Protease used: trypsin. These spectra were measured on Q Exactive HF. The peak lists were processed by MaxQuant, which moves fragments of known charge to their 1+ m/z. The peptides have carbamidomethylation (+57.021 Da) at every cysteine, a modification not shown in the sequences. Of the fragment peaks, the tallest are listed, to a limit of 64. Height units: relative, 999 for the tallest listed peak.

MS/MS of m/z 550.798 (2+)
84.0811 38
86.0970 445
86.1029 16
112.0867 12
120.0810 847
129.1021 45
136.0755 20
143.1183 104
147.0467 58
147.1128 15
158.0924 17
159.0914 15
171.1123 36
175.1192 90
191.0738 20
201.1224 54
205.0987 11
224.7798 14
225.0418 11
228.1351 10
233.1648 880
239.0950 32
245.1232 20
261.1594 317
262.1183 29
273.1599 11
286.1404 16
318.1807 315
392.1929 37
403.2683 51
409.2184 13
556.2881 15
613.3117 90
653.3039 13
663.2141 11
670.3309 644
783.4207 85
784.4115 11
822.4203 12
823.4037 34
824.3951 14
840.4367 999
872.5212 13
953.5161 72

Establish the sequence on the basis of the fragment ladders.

The neutral mass calculated from the precursor m/z 550.798 and charge 2+ is 1099.581 Da.

y-ion series, C-terminus onward, starting at 19.018 (water plus a proton):
y1 175.1192: +156.1014 = R
y3 409.2184: +234.0992 = a gap that may be A + Y, or F + S, or H + P (this step gives no order)
y4 556.2881: +147.0697 = F
y5 613.3117: +57.0236 = G
y6 670.3309: +57.0192 = G
y7 783.4207: +113.0898 = L/I
y8 840.4367: +57.0160 = G
y9 953.5161: +113.0794 = L/I
Last y ion to MH+: 147.07 = F

b ions read from the N-terminal end; the starting point is a proton (1.007):
b2 261.1594: +260.1521 = a gap that may be F + L/I (this step gives no order)
b3 318.1807: +57.0213 = G

What the steps support is FLGLGGF(234.0992 Da)R; they leave the rest open. L is written for L/I.

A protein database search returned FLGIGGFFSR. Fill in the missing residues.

234.0992: FS, 234.100 by calculation
Its calculated mass is 1099.581 Da, and the precursor gives 1099.581.

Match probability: 99%
Explained peaks: 86.10 = immonium L/I | 112.09 = immonium R-NH3 | 120.08 = immonium F | 143.12 = LG-CO internal | 158.09 = y1-NH3 | 171.11 = LG internal | 175.12 = y1 | 205.10 = GF internal | 228.14 = GIG internal | 233.16 = a2 | 245.12 = y2-NH3 | 261.16 = b2 | 262.12 = GGF internal | 318.18 = b3 | 392.19 = y3-NH3 | 409.22 = y3 | 556.29 = y4 | 613.31 = y5 | 653.30 = y6-NH3 | 670.33 = y6 | 783.42 = y7 | 822.42 = y8-H2O | 823.40 = y8-NH3 | 840.44 = y8 | 953.52 = y9